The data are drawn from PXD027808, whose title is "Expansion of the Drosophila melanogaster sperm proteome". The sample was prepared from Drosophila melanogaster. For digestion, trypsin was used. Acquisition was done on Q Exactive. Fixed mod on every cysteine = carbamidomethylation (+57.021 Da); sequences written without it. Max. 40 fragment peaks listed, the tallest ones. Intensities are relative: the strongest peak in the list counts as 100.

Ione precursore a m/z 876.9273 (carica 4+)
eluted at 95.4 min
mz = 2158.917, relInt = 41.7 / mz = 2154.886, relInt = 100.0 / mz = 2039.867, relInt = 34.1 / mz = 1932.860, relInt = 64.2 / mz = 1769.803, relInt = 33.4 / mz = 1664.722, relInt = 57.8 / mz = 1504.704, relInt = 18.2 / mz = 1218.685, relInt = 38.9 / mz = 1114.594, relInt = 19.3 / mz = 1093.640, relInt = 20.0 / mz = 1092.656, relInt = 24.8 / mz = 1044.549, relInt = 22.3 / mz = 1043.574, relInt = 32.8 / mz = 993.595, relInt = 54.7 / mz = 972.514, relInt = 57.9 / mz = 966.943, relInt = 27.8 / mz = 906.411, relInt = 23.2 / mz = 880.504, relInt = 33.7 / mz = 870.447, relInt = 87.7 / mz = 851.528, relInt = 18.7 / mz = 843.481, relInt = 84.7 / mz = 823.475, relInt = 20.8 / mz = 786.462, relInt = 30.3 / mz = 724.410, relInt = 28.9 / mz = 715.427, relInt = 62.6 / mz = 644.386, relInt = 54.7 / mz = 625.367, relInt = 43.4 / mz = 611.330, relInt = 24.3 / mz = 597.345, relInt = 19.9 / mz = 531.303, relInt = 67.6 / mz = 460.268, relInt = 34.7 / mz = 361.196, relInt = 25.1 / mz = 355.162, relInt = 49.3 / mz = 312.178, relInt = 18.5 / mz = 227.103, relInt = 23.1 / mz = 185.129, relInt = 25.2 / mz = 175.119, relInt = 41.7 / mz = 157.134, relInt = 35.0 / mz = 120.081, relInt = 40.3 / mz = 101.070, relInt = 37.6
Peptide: FNVLHIVGLVGSIDNDFCGTDM(ox)TIGTDTALHR - probable, 90%
Modifications: oxidation on M22
Calculated mass: 3503.6813 Da
Mass error: -0.4 ppm
Intensity explained: 34%
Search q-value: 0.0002
Observed mass: 3503.680 Da
Explained peaks:
y8 870.447
y15 1664.722
b9 993.595
y1 175.119
imm(F) 120.081
b12-18 1218.685
b8 880.504
b6 724.410
b10 1092.656
b5 611.330
y16^2 906.411
b7 823.475
y5 597.345
y2 312.178
y14 1504.704